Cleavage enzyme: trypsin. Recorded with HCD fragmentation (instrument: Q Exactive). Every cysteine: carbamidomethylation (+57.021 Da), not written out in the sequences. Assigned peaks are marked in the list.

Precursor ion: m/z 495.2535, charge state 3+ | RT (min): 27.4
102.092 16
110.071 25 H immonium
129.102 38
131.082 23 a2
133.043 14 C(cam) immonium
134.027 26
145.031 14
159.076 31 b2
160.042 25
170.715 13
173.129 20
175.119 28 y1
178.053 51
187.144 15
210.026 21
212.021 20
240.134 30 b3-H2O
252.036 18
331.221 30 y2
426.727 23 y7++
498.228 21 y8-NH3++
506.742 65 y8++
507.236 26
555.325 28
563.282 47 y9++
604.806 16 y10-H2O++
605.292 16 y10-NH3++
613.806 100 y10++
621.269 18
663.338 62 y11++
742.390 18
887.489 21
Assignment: GTVTLCPTHADRR (99%)
Chemical formula: C60H102N22O20S | Calculated mass: 1482.7361 Da | Precursor error: +1.7 ppm | Bonds covered: 7 of 12 | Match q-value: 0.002 | Neutral mass: 1482.739 Da